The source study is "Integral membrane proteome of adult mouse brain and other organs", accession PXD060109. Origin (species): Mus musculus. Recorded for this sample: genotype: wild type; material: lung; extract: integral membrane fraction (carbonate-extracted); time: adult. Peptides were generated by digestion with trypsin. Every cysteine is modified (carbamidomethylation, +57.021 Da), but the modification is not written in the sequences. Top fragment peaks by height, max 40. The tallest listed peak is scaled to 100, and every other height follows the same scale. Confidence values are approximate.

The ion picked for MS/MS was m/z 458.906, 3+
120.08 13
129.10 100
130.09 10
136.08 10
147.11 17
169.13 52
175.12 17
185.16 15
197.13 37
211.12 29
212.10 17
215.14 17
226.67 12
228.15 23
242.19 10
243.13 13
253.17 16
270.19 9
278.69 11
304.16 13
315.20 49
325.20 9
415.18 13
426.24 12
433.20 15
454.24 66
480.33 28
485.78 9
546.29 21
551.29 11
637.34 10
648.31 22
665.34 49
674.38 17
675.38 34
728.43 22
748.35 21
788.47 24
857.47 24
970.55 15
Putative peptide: LRPLM[Oxidation]SDLEER, probability 99%
Mods: oxidation on M5 | Formula: C57H99N17O20S | Monoisotopic mass: 1373.6973 Da | Share of listed intensity explained: 15% | Bonds covered: 7 of 10 | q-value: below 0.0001 | From protein: Laminin subunit gamma-2 (Lamc2, Q61092) | Location: 1136-1146 | Measured neutral mass: 1373.696 Da | Order not fixed by the main ion series: L1-R2, P3-L4, S6-D7
Fragment matches: {"175.12": "y1", "253.17": "b2-NH3", "270.19": "b2", "304.16": "y2", "433.20": "y3", "480.33": "b4", "546.29": "y4", "748.35": "y6"}
Likely interfering peptide: ARPEPNPVIEGDLKPAK (4+, m/z 458.51): y1 147.11, b2 228.15, y3 315.20, b3 325.20, b4 454.24, b5 551.29, b6 665.34, y7 728.43, y8 857.47, y9 970.55